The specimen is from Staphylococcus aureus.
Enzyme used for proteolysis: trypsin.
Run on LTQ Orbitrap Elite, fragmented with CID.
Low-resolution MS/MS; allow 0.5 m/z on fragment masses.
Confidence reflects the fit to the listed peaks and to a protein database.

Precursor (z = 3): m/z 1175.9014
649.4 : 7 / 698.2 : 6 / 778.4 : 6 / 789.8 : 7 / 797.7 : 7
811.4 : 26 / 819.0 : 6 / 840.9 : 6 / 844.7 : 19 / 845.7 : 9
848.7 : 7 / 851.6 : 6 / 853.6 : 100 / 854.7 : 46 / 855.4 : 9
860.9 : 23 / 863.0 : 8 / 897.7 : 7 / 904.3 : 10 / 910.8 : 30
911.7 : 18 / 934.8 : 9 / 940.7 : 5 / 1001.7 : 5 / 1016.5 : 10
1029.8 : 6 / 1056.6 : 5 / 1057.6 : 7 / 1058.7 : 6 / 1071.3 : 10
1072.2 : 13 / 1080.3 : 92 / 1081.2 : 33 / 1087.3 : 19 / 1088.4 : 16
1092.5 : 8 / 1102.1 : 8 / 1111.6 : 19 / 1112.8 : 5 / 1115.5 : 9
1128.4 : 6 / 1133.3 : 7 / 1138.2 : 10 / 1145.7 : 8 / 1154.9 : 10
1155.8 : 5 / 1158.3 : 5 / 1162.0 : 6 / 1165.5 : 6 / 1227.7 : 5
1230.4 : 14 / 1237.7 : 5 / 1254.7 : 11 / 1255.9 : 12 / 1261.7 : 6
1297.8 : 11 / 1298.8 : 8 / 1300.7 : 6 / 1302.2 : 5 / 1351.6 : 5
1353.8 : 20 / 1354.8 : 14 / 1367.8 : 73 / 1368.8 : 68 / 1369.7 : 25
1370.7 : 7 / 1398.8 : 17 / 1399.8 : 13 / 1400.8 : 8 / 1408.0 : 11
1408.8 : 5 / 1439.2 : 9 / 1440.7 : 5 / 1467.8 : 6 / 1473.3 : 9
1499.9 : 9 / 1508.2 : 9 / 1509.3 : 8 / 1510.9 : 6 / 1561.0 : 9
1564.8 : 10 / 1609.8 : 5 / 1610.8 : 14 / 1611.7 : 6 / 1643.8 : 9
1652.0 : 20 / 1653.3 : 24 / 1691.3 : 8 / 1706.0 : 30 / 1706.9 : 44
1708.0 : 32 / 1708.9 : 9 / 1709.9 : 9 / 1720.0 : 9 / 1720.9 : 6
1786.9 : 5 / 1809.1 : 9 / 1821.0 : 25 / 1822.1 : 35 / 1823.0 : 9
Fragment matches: y15++ at 853.6; y19++ at 1080.3; b12 at 1367.8; b12 isotope at 1368.8; y15 at 1706.0; b7 at 811.4; b16 at 1821.0; y15-H2O++ at 844.7; y9 at 1111.6; y12 at 1398.8; y12 isotope at 1399.8; y11 at 1297.8; b11 at 1254.7; y25++ at 1408.0; y28++ at 1564.8; y19-H2O++ at 1071.3; b28++ at 1561.0; b20++ at 1115.5; y30++ at 1720.0; y27++ at 1508.2; y11 isotope at 1298.8; b14++ at 797.7; b8 at 940.7; b11-NH3 at 1237.7
Sequences that fit:
  SHC[Propionamide]IAEVEKDAIPENLPPLTADFAEDKDVC[Carbamidomethyl]K - 70%
  none of these - 30%
Measured neutral mass: 3524.682 Da